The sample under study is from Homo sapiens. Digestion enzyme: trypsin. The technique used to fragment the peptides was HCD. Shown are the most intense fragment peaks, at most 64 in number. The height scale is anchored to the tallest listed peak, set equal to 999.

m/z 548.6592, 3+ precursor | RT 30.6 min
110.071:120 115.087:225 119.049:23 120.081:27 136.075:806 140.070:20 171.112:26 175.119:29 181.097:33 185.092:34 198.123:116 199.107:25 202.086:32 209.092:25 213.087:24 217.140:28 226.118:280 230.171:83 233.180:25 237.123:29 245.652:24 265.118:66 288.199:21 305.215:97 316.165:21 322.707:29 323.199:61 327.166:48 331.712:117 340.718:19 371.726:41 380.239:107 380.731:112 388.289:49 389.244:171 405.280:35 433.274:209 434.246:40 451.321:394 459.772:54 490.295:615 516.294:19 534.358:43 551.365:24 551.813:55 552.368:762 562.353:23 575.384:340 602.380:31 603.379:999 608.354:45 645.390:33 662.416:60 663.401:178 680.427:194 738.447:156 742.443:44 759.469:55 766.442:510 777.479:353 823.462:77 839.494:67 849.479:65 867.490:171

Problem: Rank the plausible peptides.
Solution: [TMTpro]-QGLYTPQTK[TMTpro]
Probability: 0.99

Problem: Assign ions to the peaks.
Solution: imm(Y) at 136.075; int GL at 171.112; int TP-H2O at 181.097; int PQ-CO at 198.123; int TP at 199.107; int PQ at 226.118; int YT-CO at 237.123; int YT at 265.118; cleaved tag at 305.215; int TPQ at 327.166; y3-H2O++ at 331.712; y3++ at 340.718; y4-H2O++ at 380.239; y4-NH3++ at 380.731; y4++ at 389.244; a1 at 405.280; b1 at 433.274; y1 at 451.321; b2 at 490.295; y2-H2O at 534.358; y2 at 552.368; a3 at 575.384; b3 at 603.379; y3-H2O at 662.416; y3-NH3 at 663.401; y3 at 680.427; a4 at 738.447; y4-H2O at 759.469; b4 at 766.442; y4 at 777.479; a5 at 839.494; b5-H2O at 849.479; b5 at 867.490

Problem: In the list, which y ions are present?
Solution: y1, y2, y3 and y4.

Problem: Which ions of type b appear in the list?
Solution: b1, b2, b3, b4 and b5.